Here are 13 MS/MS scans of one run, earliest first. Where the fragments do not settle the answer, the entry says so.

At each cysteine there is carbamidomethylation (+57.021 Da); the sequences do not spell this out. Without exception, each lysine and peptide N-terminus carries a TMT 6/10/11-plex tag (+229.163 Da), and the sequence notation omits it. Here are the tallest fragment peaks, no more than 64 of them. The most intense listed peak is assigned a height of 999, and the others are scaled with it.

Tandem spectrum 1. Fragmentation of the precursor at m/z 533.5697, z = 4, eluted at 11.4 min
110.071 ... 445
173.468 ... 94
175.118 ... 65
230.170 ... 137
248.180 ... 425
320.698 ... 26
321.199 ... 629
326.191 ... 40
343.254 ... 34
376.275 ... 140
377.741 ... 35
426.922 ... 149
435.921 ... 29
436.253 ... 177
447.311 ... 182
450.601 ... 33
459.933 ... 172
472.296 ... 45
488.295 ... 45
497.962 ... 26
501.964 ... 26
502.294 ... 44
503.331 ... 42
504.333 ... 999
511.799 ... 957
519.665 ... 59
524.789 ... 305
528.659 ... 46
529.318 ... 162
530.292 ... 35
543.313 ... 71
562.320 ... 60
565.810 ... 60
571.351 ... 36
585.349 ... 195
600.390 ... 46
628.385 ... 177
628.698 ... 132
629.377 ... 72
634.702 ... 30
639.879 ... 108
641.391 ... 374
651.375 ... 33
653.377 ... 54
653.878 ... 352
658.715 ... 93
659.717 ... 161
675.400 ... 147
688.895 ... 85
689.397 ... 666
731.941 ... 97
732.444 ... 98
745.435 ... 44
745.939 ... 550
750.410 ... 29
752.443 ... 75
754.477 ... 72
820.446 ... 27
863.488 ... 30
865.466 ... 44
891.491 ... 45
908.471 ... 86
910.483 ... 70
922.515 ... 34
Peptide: DYWKALALAHGAK - 50%; or DYWKALAALHGAK - 10%
Ions assigned (best match): 504.333 y3+ | 321.199 y4++ | 745.939 b9++ | 110.071 Imm-H | 641.391 y4+ | 653.878 b7++ | 447.311 y2+ | 529.318 precursor-NH3++++ | 376.275 y1+ | 230.170 tag ion | 543.313 b10+++ | 562.320 b11+++

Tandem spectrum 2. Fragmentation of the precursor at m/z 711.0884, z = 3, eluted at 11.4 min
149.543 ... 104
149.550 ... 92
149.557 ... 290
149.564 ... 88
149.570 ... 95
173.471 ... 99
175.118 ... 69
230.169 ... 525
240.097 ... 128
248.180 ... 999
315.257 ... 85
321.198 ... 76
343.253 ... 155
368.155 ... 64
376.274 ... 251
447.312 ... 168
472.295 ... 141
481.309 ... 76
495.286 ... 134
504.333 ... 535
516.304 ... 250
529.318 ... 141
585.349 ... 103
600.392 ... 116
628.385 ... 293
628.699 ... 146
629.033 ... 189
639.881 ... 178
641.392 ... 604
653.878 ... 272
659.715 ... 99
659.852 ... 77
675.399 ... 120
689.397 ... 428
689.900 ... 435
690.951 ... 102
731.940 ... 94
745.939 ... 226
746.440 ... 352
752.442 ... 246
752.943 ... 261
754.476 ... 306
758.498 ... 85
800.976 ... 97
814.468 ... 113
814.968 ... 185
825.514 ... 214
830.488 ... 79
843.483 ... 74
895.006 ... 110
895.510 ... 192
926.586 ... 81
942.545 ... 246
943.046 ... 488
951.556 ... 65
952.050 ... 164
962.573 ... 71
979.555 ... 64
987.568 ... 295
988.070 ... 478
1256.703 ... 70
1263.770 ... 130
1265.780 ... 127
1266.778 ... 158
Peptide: DYWKALALAHGAK - 40%
Ions assigned: 641.392 y4+ | 504.333 y3+ | 230.169 tag ion | 746.440 b9++ isotope | 653.878 b7++ | 376.274 y1+ | 745.939 b9++ | 825.514 y6+ | 814.968 b10++ isotope | 447.312 y2+ | 814.468 b10++ | 321.198 y4++

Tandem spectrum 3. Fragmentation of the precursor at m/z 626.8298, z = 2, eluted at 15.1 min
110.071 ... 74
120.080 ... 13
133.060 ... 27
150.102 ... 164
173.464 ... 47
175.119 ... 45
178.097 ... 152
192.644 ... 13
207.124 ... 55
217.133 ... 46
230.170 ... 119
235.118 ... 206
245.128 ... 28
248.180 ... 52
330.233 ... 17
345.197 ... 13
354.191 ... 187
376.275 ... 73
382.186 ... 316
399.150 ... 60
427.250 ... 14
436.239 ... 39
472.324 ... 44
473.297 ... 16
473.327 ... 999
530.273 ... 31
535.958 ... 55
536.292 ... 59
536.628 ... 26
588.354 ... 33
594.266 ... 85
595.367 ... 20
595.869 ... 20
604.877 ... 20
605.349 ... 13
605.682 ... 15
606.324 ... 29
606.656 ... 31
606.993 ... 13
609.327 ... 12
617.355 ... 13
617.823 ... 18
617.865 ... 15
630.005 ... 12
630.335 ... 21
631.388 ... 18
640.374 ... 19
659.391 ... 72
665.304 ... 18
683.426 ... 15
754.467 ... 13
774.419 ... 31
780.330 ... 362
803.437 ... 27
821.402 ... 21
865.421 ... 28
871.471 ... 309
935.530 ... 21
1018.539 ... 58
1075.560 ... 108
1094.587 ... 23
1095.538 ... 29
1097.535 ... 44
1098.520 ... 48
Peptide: no peptide assigned

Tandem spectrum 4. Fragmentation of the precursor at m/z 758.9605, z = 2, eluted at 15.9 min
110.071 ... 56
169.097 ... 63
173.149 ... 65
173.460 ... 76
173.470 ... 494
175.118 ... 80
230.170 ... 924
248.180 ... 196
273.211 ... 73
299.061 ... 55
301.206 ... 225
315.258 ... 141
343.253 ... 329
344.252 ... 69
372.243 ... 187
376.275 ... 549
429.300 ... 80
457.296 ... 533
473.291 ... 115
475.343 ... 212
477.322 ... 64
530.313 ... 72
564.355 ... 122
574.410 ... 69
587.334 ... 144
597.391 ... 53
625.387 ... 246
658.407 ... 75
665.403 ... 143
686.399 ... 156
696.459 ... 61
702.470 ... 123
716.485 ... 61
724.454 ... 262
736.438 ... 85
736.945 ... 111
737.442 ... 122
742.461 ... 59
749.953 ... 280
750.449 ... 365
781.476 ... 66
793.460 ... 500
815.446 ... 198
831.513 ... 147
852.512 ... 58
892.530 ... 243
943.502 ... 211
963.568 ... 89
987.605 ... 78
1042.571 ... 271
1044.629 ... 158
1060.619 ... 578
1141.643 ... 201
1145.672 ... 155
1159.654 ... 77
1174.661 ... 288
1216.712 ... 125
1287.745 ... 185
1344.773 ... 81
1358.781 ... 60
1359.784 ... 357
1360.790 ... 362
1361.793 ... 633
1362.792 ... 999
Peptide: LNPAVGATSTK - 99%
Ions assigned: 230.170 tag ion | 1060.619 y9+ | 376.275 y1+ | 457.296 b2+ | 793.460 y6+ | 750.449 precursor-NH3++ | 343.253 b1+ | 1174.661 y10+ | 749.953 precursor-H2O++ | 724.454 b5+ | 625.387 b4+ | 892.530 y7+ | 1141.643 b10+ | 665.403 y4+ | 315.258 a1+ | 564.355 y3+ | 963.568 y8+ | 736.438 y5+ | 429.300 a2+ | 781.476 b6+ | 477.322 y2+ | 169.097 internal-PA | 696.459 a5+ | 852.512 b7+ | 597.391 a4+
Looks chimeric with: AATGGVEQVVK (2+), giving 372.243 b2+ | 473.291 b3+ | 475.343 y2+ | 530.313 b4+ | 574.410 y3+ | 587.334 b5+ | 686.399 b6+ | 702.470 y4+ | 815.446 b7+ | 831.513 y5+ | 943.502 b8+ | 987.605 y7+ | 1042.571 b9+ | 1044.629 y8+ | 1145.672 y9+ | 1216.712 y10+

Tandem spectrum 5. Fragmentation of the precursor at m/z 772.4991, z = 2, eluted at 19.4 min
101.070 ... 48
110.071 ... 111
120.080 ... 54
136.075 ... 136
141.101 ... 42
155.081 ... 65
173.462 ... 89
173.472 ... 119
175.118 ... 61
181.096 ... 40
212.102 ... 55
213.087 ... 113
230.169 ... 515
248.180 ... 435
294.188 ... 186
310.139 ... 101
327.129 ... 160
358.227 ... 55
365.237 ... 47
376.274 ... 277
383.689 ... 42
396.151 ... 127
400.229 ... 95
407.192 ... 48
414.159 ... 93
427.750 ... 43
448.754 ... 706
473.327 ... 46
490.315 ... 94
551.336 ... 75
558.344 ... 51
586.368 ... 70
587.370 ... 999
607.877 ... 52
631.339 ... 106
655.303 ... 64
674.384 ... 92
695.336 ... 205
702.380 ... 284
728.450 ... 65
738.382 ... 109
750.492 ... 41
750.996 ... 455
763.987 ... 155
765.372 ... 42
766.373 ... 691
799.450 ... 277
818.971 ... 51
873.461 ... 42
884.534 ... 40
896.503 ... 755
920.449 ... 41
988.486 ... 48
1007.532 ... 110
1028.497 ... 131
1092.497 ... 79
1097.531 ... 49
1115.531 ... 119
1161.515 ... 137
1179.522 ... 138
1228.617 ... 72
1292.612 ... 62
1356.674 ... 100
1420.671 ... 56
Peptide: no reliable match

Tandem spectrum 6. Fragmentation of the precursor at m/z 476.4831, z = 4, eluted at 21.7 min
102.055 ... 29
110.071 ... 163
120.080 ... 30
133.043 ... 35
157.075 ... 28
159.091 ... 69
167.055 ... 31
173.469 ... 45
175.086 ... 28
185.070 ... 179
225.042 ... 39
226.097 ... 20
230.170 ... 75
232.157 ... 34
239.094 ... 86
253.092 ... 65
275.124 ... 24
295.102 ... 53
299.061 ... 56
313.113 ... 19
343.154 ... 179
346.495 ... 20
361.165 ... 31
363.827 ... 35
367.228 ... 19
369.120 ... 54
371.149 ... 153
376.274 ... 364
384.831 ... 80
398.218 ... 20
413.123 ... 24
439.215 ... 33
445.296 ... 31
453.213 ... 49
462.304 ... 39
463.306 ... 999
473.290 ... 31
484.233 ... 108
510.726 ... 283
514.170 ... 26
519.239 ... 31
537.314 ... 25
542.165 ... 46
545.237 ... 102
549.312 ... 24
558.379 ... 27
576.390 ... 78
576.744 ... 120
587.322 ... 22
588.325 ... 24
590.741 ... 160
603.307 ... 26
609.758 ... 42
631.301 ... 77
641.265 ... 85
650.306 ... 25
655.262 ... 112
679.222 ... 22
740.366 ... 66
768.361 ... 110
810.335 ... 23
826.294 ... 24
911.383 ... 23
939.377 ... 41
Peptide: no reliable match

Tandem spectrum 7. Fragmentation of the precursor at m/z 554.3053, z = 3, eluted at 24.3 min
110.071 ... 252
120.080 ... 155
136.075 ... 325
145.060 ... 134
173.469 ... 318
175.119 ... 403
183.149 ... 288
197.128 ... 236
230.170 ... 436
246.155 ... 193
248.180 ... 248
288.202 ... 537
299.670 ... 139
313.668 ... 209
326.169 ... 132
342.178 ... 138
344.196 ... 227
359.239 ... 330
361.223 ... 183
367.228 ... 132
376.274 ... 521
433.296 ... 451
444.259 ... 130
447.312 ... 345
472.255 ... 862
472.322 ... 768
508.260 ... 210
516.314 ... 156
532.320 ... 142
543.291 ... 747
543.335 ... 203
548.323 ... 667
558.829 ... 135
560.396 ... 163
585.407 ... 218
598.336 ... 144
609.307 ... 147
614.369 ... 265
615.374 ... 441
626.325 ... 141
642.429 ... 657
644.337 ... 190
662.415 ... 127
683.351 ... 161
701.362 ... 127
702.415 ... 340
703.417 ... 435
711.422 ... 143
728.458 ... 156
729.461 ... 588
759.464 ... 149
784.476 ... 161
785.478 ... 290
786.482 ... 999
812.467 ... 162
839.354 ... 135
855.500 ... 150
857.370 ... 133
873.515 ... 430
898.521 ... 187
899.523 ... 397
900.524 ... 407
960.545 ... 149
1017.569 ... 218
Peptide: unidentified

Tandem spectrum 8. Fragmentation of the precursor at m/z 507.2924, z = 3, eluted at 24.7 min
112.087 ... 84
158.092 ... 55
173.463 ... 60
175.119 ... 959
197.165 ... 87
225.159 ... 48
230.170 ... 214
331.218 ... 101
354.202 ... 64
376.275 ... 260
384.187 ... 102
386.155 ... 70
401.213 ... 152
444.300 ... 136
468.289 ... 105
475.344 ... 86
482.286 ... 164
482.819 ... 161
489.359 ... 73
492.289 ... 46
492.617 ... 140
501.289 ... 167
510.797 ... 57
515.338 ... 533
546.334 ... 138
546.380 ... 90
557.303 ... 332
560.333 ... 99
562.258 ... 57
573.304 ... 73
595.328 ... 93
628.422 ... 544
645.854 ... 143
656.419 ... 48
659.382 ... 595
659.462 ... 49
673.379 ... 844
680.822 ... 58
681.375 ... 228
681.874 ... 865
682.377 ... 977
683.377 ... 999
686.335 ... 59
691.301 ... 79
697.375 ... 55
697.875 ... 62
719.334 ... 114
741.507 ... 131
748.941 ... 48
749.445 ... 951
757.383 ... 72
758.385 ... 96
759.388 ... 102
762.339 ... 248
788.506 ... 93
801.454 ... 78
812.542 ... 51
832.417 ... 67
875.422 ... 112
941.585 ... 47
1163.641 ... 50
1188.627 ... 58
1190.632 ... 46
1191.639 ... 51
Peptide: no confident match

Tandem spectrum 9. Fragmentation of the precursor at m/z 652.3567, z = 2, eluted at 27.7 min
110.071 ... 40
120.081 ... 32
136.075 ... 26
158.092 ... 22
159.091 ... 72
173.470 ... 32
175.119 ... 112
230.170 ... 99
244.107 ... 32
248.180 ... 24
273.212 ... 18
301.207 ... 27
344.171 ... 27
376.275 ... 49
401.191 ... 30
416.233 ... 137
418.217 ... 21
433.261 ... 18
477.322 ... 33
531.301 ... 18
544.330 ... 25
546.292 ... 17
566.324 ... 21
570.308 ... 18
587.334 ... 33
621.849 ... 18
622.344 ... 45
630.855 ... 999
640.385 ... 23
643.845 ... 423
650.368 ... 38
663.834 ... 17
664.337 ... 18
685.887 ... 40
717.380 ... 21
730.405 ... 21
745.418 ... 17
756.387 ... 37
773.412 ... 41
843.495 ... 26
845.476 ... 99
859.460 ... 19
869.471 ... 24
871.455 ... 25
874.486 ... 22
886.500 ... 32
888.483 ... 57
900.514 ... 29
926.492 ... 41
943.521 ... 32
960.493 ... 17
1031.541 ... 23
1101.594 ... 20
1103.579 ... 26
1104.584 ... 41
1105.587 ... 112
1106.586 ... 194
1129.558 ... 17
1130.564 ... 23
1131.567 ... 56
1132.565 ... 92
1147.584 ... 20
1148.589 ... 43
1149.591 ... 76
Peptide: GENIRSGWR - 50%
Ions assigned: 643.845 precursor-NH3++ | 416.233 b2+ | 175.119 y1+ | 230.170 tag ion | 159.091 Imm-W | 888.483 y7+ | 926.492 b7-NH3+ | 943.521 b7+ | 886.500 b6+ | 401.191 y3-NH3+ | 344.171 y2-NH3+ | 871.455 y7-NH3+ | 869.471 b6-NH3+ | 158.092 y1-NH3+ | 418.217 y3+

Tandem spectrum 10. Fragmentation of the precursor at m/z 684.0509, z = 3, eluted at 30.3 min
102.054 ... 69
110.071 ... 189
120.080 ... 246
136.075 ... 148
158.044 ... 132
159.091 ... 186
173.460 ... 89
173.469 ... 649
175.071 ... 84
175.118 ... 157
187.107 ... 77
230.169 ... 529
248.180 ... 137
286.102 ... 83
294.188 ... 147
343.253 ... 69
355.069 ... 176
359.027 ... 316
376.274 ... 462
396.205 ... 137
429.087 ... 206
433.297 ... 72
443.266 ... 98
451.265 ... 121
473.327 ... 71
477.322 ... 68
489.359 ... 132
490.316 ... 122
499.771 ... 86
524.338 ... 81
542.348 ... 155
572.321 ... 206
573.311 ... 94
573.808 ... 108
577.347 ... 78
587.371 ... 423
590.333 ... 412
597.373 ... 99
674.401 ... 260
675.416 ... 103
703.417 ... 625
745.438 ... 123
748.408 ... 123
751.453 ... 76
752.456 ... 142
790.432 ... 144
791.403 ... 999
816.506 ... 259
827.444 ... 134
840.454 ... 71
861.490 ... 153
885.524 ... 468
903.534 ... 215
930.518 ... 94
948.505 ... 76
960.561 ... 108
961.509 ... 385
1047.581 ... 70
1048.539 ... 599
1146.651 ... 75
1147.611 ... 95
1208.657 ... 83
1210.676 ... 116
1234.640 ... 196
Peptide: ASTTILSVSGLPQDLYR - 99%
Ions assigned: 791.403 y6+ | 703.417 b5+ | 1048.539 y9+ | 230.169 tag ion | 885.524 b7-H2O+ | 590.333 b4+ | 961.509 y8+ | 816.506 b6+ | 903.534 b7+ | 572.321 b4-H2O+ | 1234.640 y11+ | 175.118 y1+ | 136.075 Imm-Y | 396.205 y6++ | 451.265 y3+ | 1147.611 y10+ | 187.107 internal-SV | 1146.651 b10+

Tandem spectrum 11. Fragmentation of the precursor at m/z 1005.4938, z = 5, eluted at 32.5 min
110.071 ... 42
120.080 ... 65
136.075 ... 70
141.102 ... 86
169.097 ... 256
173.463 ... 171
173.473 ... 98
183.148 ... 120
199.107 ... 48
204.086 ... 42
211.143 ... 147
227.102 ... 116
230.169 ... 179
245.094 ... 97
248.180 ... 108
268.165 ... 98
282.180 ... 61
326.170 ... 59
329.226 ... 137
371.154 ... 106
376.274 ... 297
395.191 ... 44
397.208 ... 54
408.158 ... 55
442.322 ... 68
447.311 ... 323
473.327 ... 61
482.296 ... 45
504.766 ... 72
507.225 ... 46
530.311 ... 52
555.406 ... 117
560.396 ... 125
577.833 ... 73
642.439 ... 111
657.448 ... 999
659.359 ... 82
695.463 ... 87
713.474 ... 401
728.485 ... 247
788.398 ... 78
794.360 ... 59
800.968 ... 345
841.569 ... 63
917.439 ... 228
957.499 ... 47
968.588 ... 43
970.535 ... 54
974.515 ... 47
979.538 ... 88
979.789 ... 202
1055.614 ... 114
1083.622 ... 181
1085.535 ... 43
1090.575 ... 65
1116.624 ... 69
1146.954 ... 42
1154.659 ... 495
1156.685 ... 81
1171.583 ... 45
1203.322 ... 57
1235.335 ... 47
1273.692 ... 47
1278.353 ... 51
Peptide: unassigned

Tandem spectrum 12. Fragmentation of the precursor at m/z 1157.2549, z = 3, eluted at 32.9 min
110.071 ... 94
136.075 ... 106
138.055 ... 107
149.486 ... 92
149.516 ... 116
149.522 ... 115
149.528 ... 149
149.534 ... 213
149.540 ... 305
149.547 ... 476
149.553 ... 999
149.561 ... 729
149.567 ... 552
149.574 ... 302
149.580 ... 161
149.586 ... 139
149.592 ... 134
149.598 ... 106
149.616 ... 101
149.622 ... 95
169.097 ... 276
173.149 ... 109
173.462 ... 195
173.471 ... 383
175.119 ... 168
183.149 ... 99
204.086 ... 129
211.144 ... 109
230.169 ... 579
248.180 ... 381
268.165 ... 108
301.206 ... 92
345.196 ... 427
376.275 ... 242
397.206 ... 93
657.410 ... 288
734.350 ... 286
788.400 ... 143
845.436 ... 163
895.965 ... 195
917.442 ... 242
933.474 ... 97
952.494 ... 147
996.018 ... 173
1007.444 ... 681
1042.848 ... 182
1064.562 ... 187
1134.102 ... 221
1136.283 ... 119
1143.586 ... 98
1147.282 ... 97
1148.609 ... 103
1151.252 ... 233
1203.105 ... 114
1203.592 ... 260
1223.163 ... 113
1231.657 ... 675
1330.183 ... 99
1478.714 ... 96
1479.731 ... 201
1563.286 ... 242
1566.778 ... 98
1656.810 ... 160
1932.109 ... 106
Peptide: unassigned

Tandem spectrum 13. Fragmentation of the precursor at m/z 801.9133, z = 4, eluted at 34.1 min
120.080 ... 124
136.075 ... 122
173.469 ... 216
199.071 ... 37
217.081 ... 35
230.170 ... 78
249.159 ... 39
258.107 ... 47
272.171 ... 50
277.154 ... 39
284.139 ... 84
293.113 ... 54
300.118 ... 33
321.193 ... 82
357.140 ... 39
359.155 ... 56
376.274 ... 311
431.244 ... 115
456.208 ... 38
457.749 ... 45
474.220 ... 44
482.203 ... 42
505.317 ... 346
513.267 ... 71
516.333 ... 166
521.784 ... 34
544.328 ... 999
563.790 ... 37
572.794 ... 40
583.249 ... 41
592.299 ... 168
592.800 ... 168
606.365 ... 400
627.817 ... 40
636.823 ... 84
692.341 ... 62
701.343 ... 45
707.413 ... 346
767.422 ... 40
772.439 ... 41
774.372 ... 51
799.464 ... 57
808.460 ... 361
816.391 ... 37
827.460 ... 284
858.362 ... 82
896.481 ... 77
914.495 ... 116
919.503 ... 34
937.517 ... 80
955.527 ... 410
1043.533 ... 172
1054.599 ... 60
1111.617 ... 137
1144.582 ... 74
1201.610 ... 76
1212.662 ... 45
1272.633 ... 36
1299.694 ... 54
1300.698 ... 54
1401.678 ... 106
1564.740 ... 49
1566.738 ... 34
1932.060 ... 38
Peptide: unassigned

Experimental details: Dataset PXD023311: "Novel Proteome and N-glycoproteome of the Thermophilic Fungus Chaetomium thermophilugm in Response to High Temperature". The sample was sourced from Thermochaetoides thermophila. Enzyme: trypsin. Which instrument and fragmentation? Q Exactive Plus and HCD.